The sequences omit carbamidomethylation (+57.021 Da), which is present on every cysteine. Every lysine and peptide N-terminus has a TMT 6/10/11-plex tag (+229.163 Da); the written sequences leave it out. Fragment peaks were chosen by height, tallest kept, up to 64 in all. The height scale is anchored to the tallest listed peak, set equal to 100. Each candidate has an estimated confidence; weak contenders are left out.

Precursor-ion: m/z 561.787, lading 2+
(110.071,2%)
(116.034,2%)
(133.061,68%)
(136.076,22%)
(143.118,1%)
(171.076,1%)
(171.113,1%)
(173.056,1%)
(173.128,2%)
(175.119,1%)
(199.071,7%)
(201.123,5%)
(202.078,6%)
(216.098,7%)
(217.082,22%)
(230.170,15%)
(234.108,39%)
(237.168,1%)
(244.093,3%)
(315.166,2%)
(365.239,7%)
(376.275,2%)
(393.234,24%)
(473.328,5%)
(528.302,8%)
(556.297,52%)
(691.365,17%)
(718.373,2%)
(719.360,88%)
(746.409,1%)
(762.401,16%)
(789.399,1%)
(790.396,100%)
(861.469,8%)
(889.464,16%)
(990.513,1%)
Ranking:
* YYYAVTN, 99%
Theoretical neutral mass: 1121.5596 Da | Share of listed intensity explained: 94% | Bond coverage: 6 of 6 | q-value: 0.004 | Cleavage: one end was not made by the enzyme | Residues whose order the peaks leave open: none
Peak identities:
790.396 b4
719.360 b3
133.061 y1
556.297 b2
234.108 y2
393.234 b1
217.082 y2-17
136.076 Y immonium
691.365 a3
889.464 b5
762.401 a4
230.170 whole tag
861.469 a5
528.302 a2
216.098 y2-18
365.239 a1
201.123 int VT
173.128 int VT-28
315.166 y3-18
116.034 y1-17
990.513 b6
143.118 int AV-28
171.113 int AV

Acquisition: The sample analysed here came from Chryseobacterium sp. P567. Sample conditions: strain: WX1; material: cells; time: 24 h; medium: doxycycline degradation medium. Peptides were generated by digestion with trypsin. MS2 spectra: HCD, acquired on Orbitrap Exploris 480.